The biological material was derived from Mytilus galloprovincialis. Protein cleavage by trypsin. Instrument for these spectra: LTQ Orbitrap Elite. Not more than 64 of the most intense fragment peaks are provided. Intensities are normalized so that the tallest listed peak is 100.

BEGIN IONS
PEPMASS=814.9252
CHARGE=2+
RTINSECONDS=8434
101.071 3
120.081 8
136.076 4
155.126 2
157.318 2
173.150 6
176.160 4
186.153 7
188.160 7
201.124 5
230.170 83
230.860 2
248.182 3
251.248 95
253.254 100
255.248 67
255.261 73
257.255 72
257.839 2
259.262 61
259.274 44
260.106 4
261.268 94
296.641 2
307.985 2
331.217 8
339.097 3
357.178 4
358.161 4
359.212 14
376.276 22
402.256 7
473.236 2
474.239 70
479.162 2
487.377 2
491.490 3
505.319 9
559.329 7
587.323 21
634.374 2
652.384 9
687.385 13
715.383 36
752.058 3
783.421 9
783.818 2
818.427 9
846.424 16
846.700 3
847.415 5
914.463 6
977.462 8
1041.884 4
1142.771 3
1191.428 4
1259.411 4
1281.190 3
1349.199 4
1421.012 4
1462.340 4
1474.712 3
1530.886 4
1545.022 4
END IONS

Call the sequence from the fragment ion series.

With a charge of 2+, the precursor at m/z 814.9252 amounts to 1627.836 Da as a neutral molecule.

Start at 19.018 (water plus a proton) and follow the y series from the C-terminus:
y1 376.276: +357.258 = K(+229.16)
y2 505.319: +129.043 = E
y3 652.384: +147.065 = F
y4 783.421: +131.037 = M
y5 914.463: +131.042 = M
From the last y ion to the intact peptide (MH+): 714.38 = a gap that this step does not resolve

b ladder from the N-terminus, baseline proton = 1.007:
b1 359.212: +358.205 = E with the terminal +229.16
b2 474.239: +115.027 = D
b3 587.323: +113.084 = L/I
b4 715.383: +128.060 = Q
b5 846.424: +131.041 = M
b6 977.462: +131.038 = M
From the last b ion up to MH+ less water: 633.37 = a gap that this step does not resolve

Peptide match [+229.1629]-EDIQMMFEK[+229.1629]; calc. mass 1627.836 Da. Telling L from I takes more than these masses.

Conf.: confident
Fragment annotation:
- 101.07: Imm-Q
- 120.08: Imm-F
- 230.17: tag ion
- 331.22: a1
- 357.18: int(DIQ)
- 359.21: b1
- 376.28: y1
- 474.24: b2
- 505.32: y2
- 559.33: a3
- 587.32: b3
- 634.37: y3-H2O
- 652.38: y3
- 687.39: a4
- 715.38: b4
- 783.42: y4
- 818.43: a5
- 846.42: b5
- 914.46: y5
- 977.46: b6